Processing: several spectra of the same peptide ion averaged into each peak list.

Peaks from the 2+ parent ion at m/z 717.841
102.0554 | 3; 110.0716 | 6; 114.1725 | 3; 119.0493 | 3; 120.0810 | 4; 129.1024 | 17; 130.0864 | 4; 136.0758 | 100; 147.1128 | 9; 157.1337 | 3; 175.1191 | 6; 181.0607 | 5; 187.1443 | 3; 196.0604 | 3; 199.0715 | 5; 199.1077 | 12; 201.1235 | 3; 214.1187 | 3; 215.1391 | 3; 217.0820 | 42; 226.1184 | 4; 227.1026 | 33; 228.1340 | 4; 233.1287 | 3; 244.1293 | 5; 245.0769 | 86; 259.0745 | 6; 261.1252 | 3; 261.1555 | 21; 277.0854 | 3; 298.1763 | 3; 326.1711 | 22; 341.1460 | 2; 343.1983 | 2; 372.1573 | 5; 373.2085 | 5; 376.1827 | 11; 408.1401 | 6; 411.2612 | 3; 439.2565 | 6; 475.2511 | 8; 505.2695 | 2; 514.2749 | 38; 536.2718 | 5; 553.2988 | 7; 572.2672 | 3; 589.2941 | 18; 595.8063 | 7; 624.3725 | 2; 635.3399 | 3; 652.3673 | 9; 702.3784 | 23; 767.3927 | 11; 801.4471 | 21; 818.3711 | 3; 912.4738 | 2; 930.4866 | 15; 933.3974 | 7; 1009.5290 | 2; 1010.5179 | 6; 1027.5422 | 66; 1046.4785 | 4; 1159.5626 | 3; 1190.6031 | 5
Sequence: DEYPEVLNVDNK (prob. 99%)
Elemental formula: C62H95N15O24
Calculated monoisotopic mass: 1433.6674 Da
Order not fixed by the main ion series: D1-E2
Assignments: 147.11 -> y1 | 261.16 -> y2 | 376.18 -> y3 | 475.25 -> y4 | 589.29 -> y5 | 702.38 -> y6 | 801.45 -> y7 | 930.49 -> y8 | 1027.54 -> y9 | 514.27 -> y9++ | 1190.60 -> y10 | 595.81 -> y10++ | 245.08 -> b2 | 408.14 -> b3 | 129.10 -> y1-H2O | 130.09 -> y1-NH3 | 244.13 -> y2-NH3 | 572.27 -> y5-NH3 | 912.47 -> y8-H2O | 1009.53 -> y9-H2O | 1010.52 -> y9-NH3 | 505.27 -> y9-H2O++ | 217.08 -> a2 | 199.11 -> int PE-CO | 214.12 -> int NV | 227.10 -> int PE | 228.13 -> int LN | 233.13 -> int YP-CO | 261.13 -> int YP | 326.17 -> int PEV | 439.26 -> int PEVL | 553.30 -> int PEVLN | 652.37 -> int PEVLNV | 102.06 -> immonium E | 136.08 -> immonium Y

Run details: The specimen is from Escherichia coli. Fragmentation mode: HCD.